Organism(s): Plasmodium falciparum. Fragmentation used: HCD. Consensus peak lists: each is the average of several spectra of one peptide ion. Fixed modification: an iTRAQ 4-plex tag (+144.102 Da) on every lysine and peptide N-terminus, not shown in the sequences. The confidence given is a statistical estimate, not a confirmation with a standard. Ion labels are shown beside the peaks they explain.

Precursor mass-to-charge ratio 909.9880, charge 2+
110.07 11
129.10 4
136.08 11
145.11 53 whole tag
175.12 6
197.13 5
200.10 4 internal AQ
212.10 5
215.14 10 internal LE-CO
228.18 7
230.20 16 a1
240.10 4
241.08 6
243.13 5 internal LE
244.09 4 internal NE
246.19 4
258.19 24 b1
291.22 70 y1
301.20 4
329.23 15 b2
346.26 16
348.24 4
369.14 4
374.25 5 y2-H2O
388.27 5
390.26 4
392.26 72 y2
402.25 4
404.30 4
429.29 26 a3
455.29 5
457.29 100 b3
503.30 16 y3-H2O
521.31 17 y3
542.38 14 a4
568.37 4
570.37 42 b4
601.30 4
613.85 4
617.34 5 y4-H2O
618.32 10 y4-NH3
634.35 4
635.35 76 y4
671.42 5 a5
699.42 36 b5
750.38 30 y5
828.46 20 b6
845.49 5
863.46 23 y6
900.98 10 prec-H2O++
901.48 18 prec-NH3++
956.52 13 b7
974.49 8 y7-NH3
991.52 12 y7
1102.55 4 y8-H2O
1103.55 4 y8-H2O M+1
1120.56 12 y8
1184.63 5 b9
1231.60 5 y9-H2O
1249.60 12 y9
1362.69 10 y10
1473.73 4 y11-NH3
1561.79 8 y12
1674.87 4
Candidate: IAQLEEQLDNETK (0.99)
Chemical formula: C72[13C]6H131N19[15N]2O28
Theoretical neutral mass: 1817.9614 Da
Intensity explained: 86%
Order not fixed by the main ion series: none